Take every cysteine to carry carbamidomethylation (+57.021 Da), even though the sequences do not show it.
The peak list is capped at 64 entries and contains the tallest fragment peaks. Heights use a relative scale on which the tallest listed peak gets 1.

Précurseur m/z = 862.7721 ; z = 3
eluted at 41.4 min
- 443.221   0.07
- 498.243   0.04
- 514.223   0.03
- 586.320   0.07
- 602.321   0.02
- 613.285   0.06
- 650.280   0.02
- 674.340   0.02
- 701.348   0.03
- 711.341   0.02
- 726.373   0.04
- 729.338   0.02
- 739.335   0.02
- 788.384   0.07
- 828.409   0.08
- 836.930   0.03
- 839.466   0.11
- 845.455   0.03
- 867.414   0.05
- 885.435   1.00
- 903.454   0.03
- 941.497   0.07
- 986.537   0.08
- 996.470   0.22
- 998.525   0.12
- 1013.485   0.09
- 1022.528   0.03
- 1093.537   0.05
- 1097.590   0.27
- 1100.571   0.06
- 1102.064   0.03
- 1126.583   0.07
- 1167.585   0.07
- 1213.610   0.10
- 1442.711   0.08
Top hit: SKPETGEVIGVFESLQPSDTD[Dehydrated]LGAK (likely); or SKPETGEVIGVFESLQPSDT[Dehydrated]DLGAK (unlikely); or SKPETGEVIGVFESLQPSD[Dehydrated]TDLGAK (unlikely)
The peaks do not settle the modification site.
Fragment annotation (first sequence): 443.22 = y9++; 498.24 = y10-H2O++; 586.32 = y6; 613.29 = int PETGEV; 701.35 = y7; 711.34 = b7-H2O; 729.34 = b7; 788.38 = y8; 828.41 = b8; 867.41 = y9-H2O; 885.44 = y9; 941.50 = b9; 996.47 = y10-NH3; 998.53 = b10; 1013.49 = y10; 1022.53 = y20++; 1097.59 = b11; 1126.58 = y11; 1213.61 = y12; 1442.71 = b14-H2O

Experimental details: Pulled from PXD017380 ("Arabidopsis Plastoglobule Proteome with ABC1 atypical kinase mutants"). In terms of species, the sample is from Arabidopsis thaliana. Protein cleavage by trypsin. The instrument in this experiment was Q Exactive.